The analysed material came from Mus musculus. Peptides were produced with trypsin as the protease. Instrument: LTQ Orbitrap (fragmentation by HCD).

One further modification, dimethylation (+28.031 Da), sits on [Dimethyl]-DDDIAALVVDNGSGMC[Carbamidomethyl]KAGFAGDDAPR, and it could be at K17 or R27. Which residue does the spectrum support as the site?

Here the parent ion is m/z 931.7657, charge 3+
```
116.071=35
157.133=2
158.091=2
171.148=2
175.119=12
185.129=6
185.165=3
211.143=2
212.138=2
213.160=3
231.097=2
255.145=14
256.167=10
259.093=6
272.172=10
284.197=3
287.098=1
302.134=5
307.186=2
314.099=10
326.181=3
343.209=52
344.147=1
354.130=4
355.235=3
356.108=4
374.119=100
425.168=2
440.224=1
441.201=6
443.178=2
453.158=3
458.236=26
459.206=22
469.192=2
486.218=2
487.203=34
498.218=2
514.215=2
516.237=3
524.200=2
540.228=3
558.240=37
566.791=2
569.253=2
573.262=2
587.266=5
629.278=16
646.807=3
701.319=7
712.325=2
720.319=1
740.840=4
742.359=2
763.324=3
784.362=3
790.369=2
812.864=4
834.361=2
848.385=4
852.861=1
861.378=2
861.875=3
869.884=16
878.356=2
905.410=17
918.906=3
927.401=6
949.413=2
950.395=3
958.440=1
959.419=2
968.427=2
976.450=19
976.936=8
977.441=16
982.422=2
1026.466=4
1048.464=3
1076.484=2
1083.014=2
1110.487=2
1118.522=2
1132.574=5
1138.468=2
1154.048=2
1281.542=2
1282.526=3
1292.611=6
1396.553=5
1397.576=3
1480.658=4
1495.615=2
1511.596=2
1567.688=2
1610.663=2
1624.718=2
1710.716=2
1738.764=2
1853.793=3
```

A modification at K17 accounts for y3 at 343.209, y4 at 458.236 and y10 at 976.450, whereas one at R27 does not. Modification site K17, peptide [Dimethyl]-DDDIAALVVDNGSGMC[Carbamidomethyl]K[Dimethyl]AGFAGDDAPR.

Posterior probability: 90%
Assigned peaks: 116.071 is a1, 157.133 is int(IA-28), 158.091 is y1-17, 175.119 is y1, 185.129 is int(IA), 185.165 is int(LV-28), 213.160 is int(LV), 231.097 is a2, 255.145 is y2-17, 256.167 is int(IAA), 259.093 is b2, 272.172 is y2, 284.197 is int(ALV), 287.098 is int(DNG), 326.181 is y3-17, 343.209 is y3, 344.147 is int(DDI), 355.235 is int(AALV), 356.108 is b3-18, 374.119 is b3, 440.224 is y4-18, 458.236 is y4, 459.206 is a4, 469.192 is b4-18, 487.203 is b4, 540.228 is b5-18, 558.240 is b5, 566.791 is y11^2, 573.262 is y5, 629.278 is b6, 646.807 is y12^2, 701.319 is y7, 712.325 is y13^2, 740.840 is y14^2, 742.359 is b7, 812.864 is y16^2, 848.385 is y8, 861.378 is y17-17^2, 861.875 is y17-17^2 M+1, 869.884 is y17^2, 905.410 is y9, 927.401 is y18^2, 958.440 is y10-18, 959.419 is y10-17, 968.427 is y19-17^2, 976.450 is y10, 976.936 is y19^2, 977.441 is y19^2 M+1, 1026.466 is y20^2, 1083.014 is y21^2, 1118.522 is y22^2, 1132.574 is y11, 1154.048 is y23^2, 1292.611 is y12, 1480.658 is y14, 1567.688 is y15, 1624.718 is y16, 1738.764 is y17, 1853.793 is y18